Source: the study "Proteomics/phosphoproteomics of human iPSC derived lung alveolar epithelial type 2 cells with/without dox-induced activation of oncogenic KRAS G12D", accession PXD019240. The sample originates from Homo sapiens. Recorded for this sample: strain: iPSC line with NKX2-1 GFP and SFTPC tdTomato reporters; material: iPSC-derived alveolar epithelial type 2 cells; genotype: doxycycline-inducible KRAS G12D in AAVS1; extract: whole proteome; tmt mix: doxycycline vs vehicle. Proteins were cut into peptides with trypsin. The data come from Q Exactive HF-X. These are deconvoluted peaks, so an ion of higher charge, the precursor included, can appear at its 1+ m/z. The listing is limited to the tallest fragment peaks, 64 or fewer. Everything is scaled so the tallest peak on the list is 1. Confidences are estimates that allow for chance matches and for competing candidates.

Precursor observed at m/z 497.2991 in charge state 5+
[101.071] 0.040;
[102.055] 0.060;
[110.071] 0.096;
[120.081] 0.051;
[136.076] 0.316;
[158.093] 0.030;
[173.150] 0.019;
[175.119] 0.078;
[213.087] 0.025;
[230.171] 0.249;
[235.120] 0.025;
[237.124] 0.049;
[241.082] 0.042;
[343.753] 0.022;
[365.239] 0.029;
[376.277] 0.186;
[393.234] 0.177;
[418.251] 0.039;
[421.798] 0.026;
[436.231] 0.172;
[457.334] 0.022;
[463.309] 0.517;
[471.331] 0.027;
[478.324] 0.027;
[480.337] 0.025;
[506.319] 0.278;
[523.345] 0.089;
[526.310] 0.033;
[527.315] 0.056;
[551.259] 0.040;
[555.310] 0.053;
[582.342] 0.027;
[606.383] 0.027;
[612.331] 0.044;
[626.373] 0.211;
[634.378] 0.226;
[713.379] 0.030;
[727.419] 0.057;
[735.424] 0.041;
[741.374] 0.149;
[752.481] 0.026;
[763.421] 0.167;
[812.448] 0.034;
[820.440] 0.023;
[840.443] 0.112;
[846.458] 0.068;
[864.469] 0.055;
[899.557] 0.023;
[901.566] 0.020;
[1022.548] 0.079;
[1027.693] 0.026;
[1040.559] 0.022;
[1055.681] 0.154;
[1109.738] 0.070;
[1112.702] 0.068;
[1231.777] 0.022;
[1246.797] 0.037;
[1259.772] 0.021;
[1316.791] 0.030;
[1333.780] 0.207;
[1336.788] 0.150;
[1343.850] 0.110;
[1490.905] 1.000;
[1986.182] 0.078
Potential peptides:
#1 [TMT6plex]-TSHGEVISVPHK[TMT6plex]IITHLR (0.99)
PTMs: a TMT 6/10/11-plex tag on the N-terminus and a TMT 6/10/11-plex tag on K12
Elemental formula: C106[13C]8H190N30[15N]2O29
Bonds covered: 12 of 17
Protein: Metaxin-1 (MTX1, Q13505)
Annotated peaks:
[101.071] 0.040 n/a;
[102.055] 0.060 imm(E);
[110.071] 0.096 imm(H);
[120.081] 0.051 n/a;
[136.076] 0.316 n/a;
[158.093] 0.030 y1-NH3;
[173.150] 0.019 n/a;
[175.119] 0.078 y1;
[213.087] 0.025 n/a;
[230.171] 0.249 intact tag;
[235.120] 0.025 n/a;
[237.124] 0.049 n/a;
[241.082] 0.042 n/a;
[343.753] 0.022 n/a;
[365.239] 0.029 n/a;
[376.277] 0.186 n/a;
[393.234] 0.177 n/a;
[418.251] 0.039 b2;
[421.798] 0.026 n/a;
[436.231] 0.172 n/a;
[457.334] 0.022 n/a;
[463.309] 0.517 n/a;
[471.331] 0.027 n/a;
[478.324] 0.027 n/a;
[480.337] 0.025 n/a;
[506.319] 0.278 n/a;
[523.345] 0.089 n/a;
[526.310] 0.033 y4;
[527.315] 0.056 a3;
[551.259] 0.040 n/a;
[555.310] 0.053 b3;
[582.342] 0.027 n/a;
[606.383] 0.027 n/a;
[612.331] 0.044 b4;
[626.373] 0.211 n/a;
[634.378] 0.226 n/a;
[713.379] 0.030 a5;
[727.419] 0.057 n/a;
[735.424] 0.041 n/a;
[741.374] 0.149 b5;
[752.481] 0.026 y6;
[763.421] 0.167 n/a;
[812.448] 0.034 a6;
[820.440] 0.023 n/a;
[840.443] 0.112 b6;
[846.458] 0.068 n/a;
[864.469] 0.055 n/a;
[899.557] 0.023 n/a;
[901.566] 0.020 n/a;
[1022.548] 0.079 b8-H2O;
[1027.693] 0.026 n/a;
[1040.559] 0.022 b8;
[1055.681] 0.154 n/a;
[1109.738] 0.070 y7;
[1112.702] 0.068 n/a;
[1231.777] 0.022 n/a;
[1246.797] 0.037 y8;
[1259.772] 0.021 n/a;
[1316.791] 0.030 n/a;
[1333.780] 0.207 n/a;
[1336.788] 0.150 n/a;
[1343.850] 0.110 y9;
[1490.905] 1.000 n/a;
[1986.182] 0.078 n/a